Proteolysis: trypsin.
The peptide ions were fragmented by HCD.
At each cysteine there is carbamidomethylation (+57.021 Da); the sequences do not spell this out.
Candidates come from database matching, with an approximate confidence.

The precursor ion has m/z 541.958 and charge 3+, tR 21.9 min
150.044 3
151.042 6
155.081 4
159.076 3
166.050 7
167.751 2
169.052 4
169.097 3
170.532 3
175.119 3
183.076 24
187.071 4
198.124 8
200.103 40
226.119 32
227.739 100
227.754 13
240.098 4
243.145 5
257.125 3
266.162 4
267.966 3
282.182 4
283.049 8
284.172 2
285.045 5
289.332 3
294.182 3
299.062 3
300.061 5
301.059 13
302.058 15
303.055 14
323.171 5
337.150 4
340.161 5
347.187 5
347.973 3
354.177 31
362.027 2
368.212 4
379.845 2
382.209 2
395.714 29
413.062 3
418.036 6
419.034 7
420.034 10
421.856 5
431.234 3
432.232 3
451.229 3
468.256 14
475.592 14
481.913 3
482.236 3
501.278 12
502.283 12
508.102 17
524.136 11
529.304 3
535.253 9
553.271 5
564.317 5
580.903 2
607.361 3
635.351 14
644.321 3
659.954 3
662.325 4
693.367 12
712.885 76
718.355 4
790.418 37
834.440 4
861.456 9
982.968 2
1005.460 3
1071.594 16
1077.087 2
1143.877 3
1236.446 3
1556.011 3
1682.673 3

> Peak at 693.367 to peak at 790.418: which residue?
A gap of 97.051 fits proline (P), residue mass 97.053.

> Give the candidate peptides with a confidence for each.
AQPQQPLAPPQPSHK [99%]

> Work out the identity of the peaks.
y2: 284.172
y4: 468.256
y6: 693.367
y6^2: 347.187
y7: 790.418
y7^2: 395.714
y8: 861.456
y8^2: 431.234
y10: 1071.594
y13^2: 712.885
y13^3: 475.592
b2: 200.103
b5: 553.271
b8: 834.440
y2-H2O: 266.162
y3-NH3: 354.177
y4-NH3: 451.229
y4-NH3^2: 226.119
b2-NH3: 183.076
int. AP: 169.097
int. QQ: 257.125
int. PLA: 282.182
int. PPQ: 323.171
int. QPQQ: 482.236
int. PQQPL: 564.317
int. PQQPLA: 635.351